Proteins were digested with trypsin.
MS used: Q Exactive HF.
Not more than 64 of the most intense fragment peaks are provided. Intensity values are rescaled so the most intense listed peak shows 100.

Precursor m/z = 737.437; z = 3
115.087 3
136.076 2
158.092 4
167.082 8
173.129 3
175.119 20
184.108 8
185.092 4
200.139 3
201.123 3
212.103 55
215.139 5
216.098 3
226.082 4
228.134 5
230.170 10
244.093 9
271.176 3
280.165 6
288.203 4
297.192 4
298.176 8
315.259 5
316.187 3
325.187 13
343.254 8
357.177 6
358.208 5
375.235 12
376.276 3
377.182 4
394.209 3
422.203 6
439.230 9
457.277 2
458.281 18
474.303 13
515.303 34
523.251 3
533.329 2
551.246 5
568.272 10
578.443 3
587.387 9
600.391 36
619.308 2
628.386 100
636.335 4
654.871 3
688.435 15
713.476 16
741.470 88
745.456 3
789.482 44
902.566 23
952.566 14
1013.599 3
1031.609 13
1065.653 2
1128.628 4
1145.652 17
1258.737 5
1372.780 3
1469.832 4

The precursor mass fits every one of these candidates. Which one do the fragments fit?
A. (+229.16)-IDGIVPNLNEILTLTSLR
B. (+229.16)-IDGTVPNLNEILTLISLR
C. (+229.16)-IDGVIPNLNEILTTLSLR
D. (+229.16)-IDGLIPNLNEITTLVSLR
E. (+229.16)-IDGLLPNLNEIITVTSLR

D: (+229.16)-IDGLIPNLNEITTLVSLR. Matched b and y ions: 7 for A, 6 for B, 6 for C, 20 for D and 17 for E.

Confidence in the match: secure, 99%
Peak annotations: 628.386: b4; 741.470: b5; 212.103: int. PN; 789.482: y7; 600.391: a4; 515.303: b3; 902.566: y8; 175.119: y1; 458.281: b2; 1145.652: y10; 713.476: a5; 688.435: y6; 952.566: b7; 325.187: int. IPN; 474.303: y4; 1031.609: y9; 375.235: y3; 568.272: int. PNLNE; 230.170: whole tag; 439.230: int. PNLN; 244.093: int. NE; 587.387: y5; 184.108: int. PN-CO; 343.254: b1; 298.176: int. ITT-H2O; 357.177: int. LNE; 228.134: int. NL; 215.139: int. IT; 358.208: y3-NH3; 315.259: a1; 1258.737: y11; 158.092: y1-NH3; 288.203: y2; 226.082: int. NE-H2O; 1469.832: y13; 1128.628: y10-NH3; 316.187: int. ITT; 1013.599: y9-H2O; 200.139: int. NL-CO; 173.129: int. SL-CO; 271.176: y2-NH3; 201.123: int. SL; 1372.780: y12; 216.098: int. NE-CO; 457.277: y4-NH3; 1065.653: b8